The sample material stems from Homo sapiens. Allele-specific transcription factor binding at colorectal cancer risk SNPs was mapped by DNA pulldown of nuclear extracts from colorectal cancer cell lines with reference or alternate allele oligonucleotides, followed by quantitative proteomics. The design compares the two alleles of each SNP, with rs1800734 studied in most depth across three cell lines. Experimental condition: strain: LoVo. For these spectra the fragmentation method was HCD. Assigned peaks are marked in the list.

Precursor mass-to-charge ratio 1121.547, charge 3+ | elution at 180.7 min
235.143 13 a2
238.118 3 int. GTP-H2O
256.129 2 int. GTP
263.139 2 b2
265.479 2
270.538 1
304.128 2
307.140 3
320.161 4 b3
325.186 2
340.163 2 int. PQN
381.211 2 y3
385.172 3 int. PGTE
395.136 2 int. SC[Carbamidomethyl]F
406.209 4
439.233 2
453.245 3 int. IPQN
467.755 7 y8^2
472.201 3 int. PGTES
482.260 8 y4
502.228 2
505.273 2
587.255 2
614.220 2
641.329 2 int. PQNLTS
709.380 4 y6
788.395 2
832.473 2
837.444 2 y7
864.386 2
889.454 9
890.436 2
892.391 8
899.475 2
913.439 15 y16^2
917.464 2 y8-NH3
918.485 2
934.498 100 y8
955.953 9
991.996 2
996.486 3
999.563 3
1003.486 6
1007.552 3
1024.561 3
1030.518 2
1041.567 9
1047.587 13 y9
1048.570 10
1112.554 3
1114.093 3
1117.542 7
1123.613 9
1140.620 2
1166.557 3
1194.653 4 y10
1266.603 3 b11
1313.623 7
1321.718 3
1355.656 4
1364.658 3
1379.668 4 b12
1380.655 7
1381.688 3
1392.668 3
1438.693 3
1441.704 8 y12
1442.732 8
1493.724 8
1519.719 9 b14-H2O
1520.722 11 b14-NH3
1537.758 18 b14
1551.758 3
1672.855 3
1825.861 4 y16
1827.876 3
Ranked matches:
#1 VYGFGLSNYHQLGTPGTESC[Carbamidomethyl]FIPQNLTSFK (confidence 90%)
Modified residues: carbamidomethylation on C20; Matched intensity: 57%; Protein: Regulator of chromosome condensation (RCC1, P18754); Order not fixed by the main ion series: V1-Y2, F4-Q11, G13-T14, P15-E18, S19-C20, N25-L26, S28-K30